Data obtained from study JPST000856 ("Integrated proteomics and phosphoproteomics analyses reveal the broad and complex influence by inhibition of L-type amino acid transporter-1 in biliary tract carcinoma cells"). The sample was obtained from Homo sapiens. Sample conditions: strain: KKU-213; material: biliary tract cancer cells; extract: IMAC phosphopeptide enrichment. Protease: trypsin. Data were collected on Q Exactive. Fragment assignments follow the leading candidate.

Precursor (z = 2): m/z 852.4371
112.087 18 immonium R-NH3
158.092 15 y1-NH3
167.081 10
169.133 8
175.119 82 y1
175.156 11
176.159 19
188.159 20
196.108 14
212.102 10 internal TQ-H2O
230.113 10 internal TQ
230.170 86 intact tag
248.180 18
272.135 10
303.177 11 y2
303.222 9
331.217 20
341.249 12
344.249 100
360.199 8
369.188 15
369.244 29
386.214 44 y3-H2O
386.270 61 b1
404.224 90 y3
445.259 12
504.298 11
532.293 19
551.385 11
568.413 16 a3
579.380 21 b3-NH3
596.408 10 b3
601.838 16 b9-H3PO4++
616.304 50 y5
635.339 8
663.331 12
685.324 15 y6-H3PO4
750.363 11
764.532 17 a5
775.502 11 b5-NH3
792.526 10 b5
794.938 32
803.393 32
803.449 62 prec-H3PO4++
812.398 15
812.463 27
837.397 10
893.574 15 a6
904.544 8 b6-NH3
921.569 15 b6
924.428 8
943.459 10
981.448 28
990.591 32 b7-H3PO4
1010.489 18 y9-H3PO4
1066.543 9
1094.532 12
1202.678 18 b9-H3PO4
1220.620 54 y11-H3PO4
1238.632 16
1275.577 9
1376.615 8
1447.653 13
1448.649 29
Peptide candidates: {"(+229.16)-RPLPVES(+79.97)PDTQR": "high"}
Chemical formula: C67[13C]4H120N20[15N]O25P
Cleavages seen: 8 of 11
Organism: Homo sapiens
Precursor neutral mass: 1702.860 Da
Residues whose order the peaks leave open: P2-L3, P4-V5, P8-D9